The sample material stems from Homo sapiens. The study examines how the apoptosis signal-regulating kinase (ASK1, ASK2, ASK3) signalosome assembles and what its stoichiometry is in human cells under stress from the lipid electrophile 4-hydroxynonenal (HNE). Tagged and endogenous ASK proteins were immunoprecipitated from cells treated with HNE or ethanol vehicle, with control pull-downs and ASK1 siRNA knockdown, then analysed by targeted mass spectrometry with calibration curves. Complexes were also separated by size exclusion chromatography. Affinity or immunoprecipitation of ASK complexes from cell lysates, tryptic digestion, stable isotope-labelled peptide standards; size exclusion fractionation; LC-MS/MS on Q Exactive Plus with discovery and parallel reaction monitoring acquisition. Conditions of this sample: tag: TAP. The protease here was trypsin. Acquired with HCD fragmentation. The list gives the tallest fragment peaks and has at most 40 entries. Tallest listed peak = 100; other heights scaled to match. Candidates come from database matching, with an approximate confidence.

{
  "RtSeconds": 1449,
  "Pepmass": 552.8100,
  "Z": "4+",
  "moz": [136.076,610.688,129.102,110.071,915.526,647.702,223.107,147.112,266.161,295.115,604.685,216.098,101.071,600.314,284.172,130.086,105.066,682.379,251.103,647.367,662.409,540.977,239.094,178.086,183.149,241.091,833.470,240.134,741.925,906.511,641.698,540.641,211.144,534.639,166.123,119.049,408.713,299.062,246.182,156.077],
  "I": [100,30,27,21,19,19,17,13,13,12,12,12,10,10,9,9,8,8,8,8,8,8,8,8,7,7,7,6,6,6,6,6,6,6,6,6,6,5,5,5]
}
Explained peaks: 101.071 Imm-Q; 110.071 Imm-H; 129.102 y1-H2O; 130.086 y1-NH3; 136.076 Imm-Y; 147.112 y1; 183.149 internal-PL-CO; 211.144 internal-PL; 216.098 internal-SQ; 223.107 a2; 251.103 b2; 266.161 y2-H2O; 284.172 y2; 540.641 y13 3+; 540.977 y13 3+ iso1; 610.688 y15 3+; 662.409 y5; 682.379 y17 3+; 741.925 y12 2+; 915.526 y15 2+
Likeliest peptide: YSQPLHEEIALHKHLKHK (prob. 0.90)
PTMs: none; Formula: C101H158N30O26; Cleavages seen: 8 of 17; Organism: Homo sapiens